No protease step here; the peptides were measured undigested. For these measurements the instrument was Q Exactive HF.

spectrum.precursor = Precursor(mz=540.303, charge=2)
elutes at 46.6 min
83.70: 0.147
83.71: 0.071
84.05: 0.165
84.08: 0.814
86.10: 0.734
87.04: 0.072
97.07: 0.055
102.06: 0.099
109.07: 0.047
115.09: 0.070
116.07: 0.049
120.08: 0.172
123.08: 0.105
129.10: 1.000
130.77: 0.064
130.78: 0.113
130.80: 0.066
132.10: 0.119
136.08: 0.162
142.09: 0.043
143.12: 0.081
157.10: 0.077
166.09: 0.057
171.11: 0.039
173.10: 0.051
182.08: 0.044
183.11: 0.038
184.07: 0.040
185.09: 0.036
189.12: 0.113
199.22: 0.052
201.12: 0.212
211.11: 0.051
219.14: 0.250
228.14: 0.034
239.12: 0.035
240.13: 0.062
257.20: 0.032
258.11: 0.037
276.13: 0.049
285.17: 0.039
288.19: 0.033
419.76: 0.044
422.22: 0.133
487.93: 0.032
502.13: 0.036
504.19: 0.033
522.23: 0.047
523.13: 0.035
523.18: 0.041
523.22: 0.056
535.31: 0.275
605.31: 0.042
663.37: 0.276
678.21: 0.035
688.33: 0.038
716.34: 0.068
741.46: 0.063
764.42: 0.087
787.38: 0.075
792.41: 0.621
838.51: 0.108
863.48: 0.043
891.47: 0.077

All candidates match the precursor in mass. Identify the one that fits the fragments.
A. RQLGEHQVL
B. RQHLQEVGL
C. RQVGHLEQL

RQHLQEVGL, choice B.

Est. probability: 99%
Ions assigned: 84.05 is immonium E-H2O, 86.10 is immonium L/I, 102.06 is immonium E, 132.10 is y1, 171.11 is y2-H2O, 189.12 is y2, 285.17 is b2, 288.19 is y3, 422.22 is b3, 535.31 is b4, 663.37 is b5, 764.42 is a6, 792.41 is b6, 891.47 is b7